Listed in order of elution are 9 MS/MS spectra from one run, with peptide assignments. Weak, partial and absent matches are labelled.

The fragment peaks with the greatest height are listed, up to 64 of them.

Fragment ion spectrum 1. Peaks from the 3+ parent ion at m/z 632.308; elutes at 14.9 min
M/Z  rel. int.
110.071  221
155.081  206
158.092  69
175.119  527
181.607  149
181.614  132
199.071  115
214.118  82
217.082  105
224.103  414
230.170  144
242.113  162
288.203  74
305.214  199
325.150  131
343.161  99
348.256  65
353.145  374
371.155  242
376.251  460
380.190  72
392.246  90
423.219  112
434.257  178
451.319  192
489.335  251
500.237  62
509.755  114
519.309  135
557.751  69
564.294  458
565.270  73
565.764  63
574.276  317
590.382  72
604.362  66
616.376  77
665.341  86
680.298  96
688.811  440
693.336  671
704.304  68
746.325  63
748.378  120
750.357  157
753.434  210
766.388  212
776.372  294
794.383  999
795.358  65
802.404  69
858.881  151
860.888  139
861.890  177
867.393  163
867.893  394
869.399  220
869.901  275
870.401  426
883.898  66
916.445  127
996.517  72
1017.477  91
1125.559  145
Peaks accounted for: 175.119 [y1 +R]; 288.203 [y2 +L]; 616.376 [y5 +QLS]; 753.434 [y6 +H]; 996.517 [y8 +NE]; 574.276 [y9++ +E(+21.98)]; 688.811 [y11++ +ND]; 746.325 [y12++ +D]; 519.309 [b2 +(+304.21)-VD]; 748.378 [b4 +ND]; 704.304 [b9++]; 158.092 [y1-NH3]; 565.270 [y9-H2O++]; 565.764 [y9-NH3++]; 680.298 [y11-NH3++]; 795.358 [b11-H2O++]; 110.071 [immonium H]; 305.214 [cleaved tag]
First choice: (+304.21)-VDNDENEHQLSLR plus a sodium ion in place of a proton (+21.982 Da), site not determined
How sure: very likely
Protein's organism: Homo sapiens

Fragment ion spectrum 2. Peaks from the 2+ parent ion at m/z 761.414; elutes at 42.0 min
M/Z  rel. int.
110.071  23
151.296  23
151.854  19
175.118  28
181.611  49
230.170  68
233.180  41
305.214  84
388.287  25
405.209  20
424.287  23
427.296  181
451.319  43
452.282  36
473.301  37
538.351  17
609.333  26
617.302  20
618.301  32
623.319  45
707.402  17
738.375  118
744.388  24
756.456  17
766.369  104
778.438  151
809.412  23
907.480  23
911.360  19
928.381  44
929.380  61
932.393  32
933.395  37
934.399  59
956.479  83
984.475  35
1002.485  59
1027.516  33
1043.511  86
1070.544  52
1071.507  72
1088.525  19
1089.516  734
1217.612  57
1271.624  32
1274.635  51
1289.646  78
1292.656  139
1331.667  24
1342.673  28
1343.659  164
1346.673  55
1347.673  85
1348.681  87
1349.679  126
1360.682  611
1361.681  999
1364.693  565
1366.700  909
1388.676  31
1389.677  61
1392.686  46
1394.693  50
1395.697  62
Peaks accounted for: 451.319 [y1 +K(+304.21)]; 538.351 [y2 +S]; 756.456 [y4 +AF]; 907.480 [y5 +E(+21.98)]; 1070.544 [y6 +Y]; 452.282 [b1 +(+304.21)-F]; 766.369 [b3 +YE(+21.98)]; 984.475 [b5 +AF]; 1071.507 [b6 +S]; 424.287 [a1]; 738.375 [a3]; 956.479 [a5]; 1043.511 [a6]; 305.214 [cleaved tag]
First choice: (+304.21)-FYEAFSK(+304.21) with a sodium ion in place of a proton (+21.982 Da) (unlocalised)
How sure: toss-up

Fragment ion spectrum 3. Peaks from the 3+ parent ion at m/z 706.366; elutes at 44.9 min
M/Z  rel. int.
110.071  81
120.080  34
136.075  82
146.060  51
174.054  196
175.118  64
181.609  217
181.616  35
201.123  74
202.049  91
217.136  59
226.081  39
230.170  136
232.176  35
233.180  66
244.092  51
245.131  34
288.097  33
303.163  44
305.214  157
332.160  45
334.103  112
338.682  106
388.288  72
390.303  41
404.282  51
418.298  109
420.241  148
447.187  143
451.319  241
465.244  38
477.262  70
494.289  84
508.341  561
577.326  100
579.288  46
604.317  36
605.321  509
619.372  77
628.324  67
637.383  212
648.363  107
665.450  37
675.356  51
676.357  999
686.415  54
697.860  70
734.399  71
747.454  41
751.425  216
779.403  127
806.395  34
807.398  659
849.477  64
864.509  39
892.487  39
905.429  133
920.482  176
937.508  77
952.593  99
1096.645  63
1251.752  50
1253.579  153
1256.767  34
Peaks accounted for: 451.319 [y1 +K(+304.21)]; 508.341 [y2 +G]; 637.383 [y3 +E]; 751.425 [y4 +N]; 864.509 [y5 +L]; 420.241 [b1 +(+304.21)-D]; 477.262 [b2 +G]; 605.321 [b3 +Q]; 676.357 [b4 +A]; 807.398 [b5 +M]; 920.482 [b6 +L]; 1253.579 [b8 +W(+31.99)D]; 619.372 [y3-H2O]; 734.399 [y4-NH3]; 577.326 [a3]; 648.363 [a4]; 779.403 [a5]; 892.487 [a6]; 217.136 [int ML-CO]; 226.081 [int NE-H2O]; 244.092 [int NE]; 245.131 [int ML]; 332.160 [int LW(+31.99)]; 334.103 [int W(+31.99)D]; 447.187 [int LW(+31.99)D]; 305.214 [cleaved tag]
First choice: (+304.21)-DGQAMLW(+31.99)DLNEGK(+304.21)
How sure: very likely
Calculated monoisotopic mass: 2116.0756 Da; Explained intensity: 66%; Protein's organism: Homo sapiens; Residues the ladder does not order: W7-D8

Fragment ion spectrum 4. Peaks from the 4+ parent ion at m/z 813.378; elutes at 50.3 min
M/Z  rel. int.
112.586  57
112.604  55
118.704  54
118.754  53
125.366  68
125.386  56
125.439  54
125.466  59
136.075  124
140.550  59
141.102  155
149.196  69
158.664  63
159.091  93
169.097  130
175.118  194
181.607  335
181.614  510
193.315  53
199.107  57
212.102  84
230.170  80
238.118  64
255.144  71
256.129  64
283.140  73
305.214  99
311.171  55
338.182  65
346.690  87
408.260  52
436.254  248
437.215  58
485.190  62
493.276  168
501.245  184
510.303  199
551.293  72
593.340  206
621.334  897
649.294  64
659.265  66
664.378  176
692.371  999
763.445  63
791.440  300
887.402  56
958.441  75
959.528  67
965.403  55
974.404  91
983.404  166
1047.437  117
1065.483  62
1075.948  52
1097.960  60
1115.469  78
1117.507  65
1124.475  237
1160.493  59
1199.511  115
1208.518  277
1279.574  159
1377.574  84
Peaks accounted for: 175.118 [y1 +R]; 338.182 [y2 +Y]; 501.245 [y3 +Y]; 887.402 [y6 +WAE]; 958.441 [y7 +A]; 1279.574 [y10 +YSA]; 983.404 [y17++]; 1047.437 [y19++ +GA]; 1097.960 [y20++ +T]; 436.254 [b1 +(+304.21)-M]; 493.276 [b2 +G]; 621.334 [b3 +Q]; 692.371 [b4 +A]; 791.440 [b5 +V]; 959.528 [b7 +PA]; 974.404 [y17-H2O++]; 408.260 [a1]; 593.340 [a3]; 664.378 [a4]; 763.445 [a5]; 141.102 [int PA-CO]; 169.097 [int PA]; 199.107 [int PT]; 212.102 [int PGG]; 238.118 [int PTG-H2O]; 256.129 [int PTG]; 283.140 [int GQP]; 437.215 [int PPGGQ]; 136.075 [immonium Y]; 159.091 [immonium W]; 305.214 [cleaved tag]
First choice: (+304.21)-MGQAVPAPTGAPPGGQPDYSAAWAEYYR + a calcium ion in place of two protons (+37.947 Da) (site open)
How sure: very likely
Protein's organism: Homo sapiens

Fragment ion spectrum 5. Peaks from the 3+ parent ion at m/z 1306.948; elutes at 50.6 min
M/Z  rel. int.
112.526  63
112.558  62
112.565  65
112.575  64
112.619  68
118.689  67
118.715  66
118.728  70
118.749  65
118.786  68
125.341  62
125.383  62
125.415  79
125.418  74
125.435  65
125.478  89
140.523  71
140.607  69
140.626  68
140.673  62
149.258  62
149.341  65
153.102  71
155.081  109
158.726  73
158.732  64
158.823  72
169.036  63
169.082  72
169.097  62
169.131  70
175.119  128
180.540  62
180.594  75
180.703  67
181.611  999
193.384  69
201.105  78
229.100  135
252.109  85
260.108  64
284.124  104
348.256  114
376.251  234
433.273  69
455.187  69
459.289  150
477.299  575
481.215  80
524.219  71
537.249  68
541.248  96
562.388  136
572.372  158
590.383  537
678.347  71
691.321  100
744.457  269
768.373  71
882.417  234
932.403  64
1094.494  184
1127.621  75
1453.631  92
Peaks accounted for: 175.119 [y1 +R]; 541.248 [y4 +HND]; 768.373 [y7 +GAV]; 882.417 [y8 +N]; 1094.494 [y10 +PD]; 1453.631 [y13 +PMM]; 376.251 [b1 +(+304.21)-A]; 477.299 [b2 +T]; 590.383 [b3 +I]; 744.457 [b5 +PG]; 524.219 [y4-NH3]; 459.289 [b2-H2O]; 572.372 [b3-H2O]; 348.256 [a1]; 562.388 [a3]; 155.081 [int PG]; 169.097 [int PA]; 201.105 [int PM-CO]; 229.100 [int PM]; 252.109 [int HN]; 260.108 [int AMG]; 284.124 [int GPE]; 455.187 [int PDNGA]; 537.249 [int PGPPMG]
First choice: (+304.21)-ATIPGPPMGPGPAMGPEGAANMGTPMMPDNGAVHNDR via the M+1 peak
How sure: very likely
Calculated monoisotopic mass: 3916.8112 Da; Explained intensity: 51%; Protein's organism: Homo sapiens; Residues the ladder does not order: P4-G5, P6-T24, P25-M27, P28-D29, G31-V33, H34-D36

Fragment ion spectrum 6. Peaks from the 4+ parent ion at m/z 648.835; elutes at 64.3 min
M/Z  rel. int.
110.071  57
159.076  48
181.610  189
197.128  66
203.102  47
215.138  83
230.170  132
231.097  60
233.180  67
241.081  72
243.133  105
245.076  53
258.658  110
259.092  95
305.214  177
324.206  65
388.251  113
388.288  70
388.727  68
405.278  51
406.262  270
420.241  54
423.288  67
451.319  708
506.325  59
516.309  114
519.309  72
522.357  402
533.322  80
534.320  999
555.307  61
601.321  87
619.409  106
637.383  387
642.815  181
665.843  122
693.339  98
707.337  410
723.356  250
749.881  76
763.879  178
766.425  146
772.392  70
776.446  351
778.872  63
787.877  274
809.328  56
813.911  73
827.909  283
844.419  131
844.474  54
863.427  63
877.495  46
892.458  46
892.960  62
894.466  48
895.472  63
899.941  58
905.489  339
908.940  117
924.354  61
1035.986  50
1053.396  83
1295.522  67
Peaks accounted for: none
First choice: no confident match

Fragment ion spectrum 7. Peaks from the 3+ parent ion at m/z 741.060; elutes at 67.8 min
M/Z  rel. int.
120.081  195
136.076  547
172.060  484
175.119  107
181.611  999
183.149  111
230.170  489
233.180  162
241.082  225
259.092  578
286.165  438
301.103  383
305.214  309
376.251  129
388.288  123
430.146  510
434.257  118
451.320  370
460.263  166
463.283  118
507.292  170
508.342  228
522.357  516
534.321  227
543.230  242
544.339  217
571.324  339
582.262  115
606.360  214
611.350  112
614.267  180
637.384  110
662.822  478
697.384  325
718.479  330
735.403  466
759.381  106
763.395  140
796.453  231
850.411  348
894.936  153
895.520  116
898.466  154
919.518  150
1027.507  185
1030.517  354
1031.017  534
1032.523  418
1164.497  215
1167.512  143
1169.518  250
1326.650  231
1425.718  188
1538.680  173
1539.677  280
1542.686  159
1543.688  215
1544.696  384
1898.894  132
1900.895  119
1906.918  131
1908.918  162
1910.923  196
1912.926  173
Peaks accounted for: none
First choice: unidentified

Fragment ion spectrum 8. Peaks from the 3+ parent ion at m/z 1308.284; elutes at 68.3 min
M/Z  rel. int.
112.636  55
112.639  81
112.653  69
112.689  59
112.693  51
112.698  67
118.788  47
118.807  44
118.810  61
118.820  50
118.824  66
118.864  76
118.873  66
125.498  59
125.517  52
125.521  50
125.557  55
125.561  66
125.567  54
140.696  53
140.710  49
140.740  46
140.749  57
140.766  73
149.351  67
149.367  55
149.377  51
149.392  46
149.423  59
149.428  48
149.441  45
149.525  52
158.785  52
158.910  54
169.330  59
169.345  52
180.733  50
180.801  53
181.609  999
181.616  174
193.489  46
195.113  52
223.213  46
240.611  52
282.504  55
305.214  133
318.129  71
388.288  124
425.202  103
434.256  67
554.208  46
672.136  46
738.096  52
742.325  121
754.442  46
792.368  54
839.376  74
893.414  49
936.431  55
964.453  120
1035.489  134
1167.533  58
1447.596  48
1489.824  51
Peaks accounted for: 318.129 [y3 +PDS]; 742.325 [y7]; 839.376 [y8 +P]; 936.431 [y9 +P]; 434.256 [b1 +(+304.21)-E]; 792.368 [b4 +QDD]; 893.414 [b5 +T]; 964.453 [b6 +A]; 1035.489 [b7 +A]; 305.214 [cleaved tag]
First choice: (+304.21)-EQDDTAAMLADFIDC(+57.02)PPDDEK(+304.21)PPPPTEPDS via the M+1 peak
How sure: very likely
Calculated monoisotopic mass: 3920.8105 Da; Explained intensity: 17%; Protein's organism: Homo sapiens; Residues the ladder does not order: Q2-D4, M8-K21, P24-E27, P28-S30

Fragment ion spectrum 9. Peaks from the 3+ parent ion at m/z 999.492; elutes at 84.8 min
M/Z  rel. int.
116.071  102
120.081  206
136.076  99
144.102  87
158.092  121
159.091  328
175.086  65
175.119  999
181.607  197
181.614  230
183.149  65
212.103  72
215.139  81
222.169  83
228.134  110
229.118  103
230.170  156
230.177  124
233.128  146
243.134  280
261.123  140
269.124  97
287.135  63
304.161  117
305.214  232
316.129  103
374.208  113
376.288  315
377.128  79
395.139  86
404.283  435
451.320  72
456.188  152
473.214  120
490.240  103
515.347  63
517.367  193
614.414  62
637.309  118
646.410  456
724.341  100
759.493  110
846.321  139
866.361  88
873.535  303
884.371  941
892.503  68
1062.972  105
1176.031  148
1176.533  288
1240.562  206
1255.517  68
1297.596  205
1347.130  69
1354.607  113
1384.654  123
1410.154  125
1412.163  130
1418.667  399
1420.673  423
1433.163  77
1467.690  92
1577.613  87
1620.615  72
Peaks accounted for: 175.119 [y1 +R]; 304.161 [y2 +E]; 490.240 [y3 +W]; 637.309 [y4 +F]; 724.341 [y5 +S]; 884.371 [y6 +C(+57.02)]; 1176.031 [y21++]; 1240.562 [y22++ +E]; 404.283 [b1 +(+304.21)-V]; 517.367 [b2 +I]; 646.410 [b3 +E]; 759.493 [b4 +I]; 873.535 [b5 +N]; 158.092 [y1-NH3]; 287.135 [y2-NH3]; 473.214 [y3-NH3]; 866.361 [y6-H2O]; 1620.615 [y15-NH3]; 376.288 [a1]; 212.103 [int NP]; 215.139 [int IE-CO]; 228.134 [int IN]; 233.128 [int PY-CO]; 243.134 [int IE]; 261.123 [int PY]; 316.129 [int WE]; 374.208 [int PYL]; 377.128 [int C(+57.02)SF-H2O]; 395.139 [int C(+57.02)SF]; 120.081 [immonium F]; 136.076 [immonium Y]; 159.091 [immonium W]; 305.214 [cleaved tag]; 1176.533 [y21++ M+1]
First choice: (+304.21)-VIEINPYLLGTMAGGAADC(+57.02)SFWER plus a sodium ion in place of a proton (+21.982 Da), site not determined
How sure: toss-up

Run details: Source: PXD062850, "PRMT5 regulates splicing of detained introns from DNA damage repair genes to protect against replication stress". Source organism: Homo sapiens. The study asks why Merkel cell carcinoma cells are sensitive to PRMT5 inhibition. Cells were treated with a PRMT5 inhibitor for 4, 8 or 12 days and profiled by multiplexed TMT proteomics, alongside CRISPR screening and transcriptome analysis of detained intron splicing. Urea lysis, reduction and alkylation, chloroform-methanol precipitation, LysC/trypsin digestion, TMT labelling, basic pH reversed-phase fractionation (96 concatenated to 24, 12 analysed), LC-MS/MS on Orbitrap Eclipse. Recorded for this sample: material: Merkel cell carcinoma cells. Protein cleavage by trypsin. Spectra were recorded on Orbitrap Eclipse using HCD fragmentation.